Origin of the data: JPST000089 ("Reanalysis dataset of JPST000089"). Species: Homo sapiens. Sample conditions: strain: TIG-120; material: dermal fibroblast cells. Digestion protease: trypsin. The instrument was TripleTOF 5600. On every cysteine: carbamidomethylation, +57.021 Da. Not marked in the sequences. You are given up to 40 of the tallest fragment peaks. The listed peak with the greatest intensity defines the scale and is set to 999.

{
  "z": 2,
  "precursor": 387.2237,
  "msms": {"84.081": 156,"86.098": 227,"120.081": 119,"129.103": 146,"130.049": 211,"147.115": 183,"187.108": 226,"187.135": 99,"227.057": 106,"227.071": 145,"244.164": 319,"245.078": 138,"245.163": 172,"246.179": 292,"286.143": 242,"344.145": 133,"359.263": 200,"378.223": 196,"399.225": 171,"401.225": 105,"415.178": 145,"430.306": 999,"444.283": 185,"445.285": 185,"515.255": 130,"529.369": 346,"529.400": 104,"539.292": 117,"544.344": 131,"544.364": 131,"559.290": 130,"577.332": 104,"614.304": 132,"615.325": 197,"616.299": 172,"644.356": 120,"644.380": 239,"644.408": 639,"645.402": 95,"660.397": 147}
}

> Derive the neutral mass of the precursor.
That works out to 772.433 Da: (m/z − 1.00728) × 2.

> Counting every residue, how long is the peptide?
Residue count: 7.

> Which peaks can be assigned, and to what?
m/z 147.115: y1
m/z 246.179: y2
m/z 359.263: y3
m/z 430.306: y4
m/z 529.369: y5
m/z 644.408: y6
m/z 130.049: b1
m/z 245.078: b2
m/z 344.145: b3
m/z 415.178: b4
m/z 129.103: y1-H2O
m/z 378.223: p-H2O++
m/z 399.225: internal-DVAI
m/z 84.081: imm K-NH3
m/z 86.098: imm L/I

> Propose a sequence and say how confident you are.
[+42.0106]-SDVAIVK, probability 98%

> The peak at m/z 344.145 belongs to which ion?
The ion b3 accounts for m/z 344.145: the first 3 residues (SDV), charge 1+.

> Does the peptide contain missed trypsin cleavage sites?
Missed cleavages: none.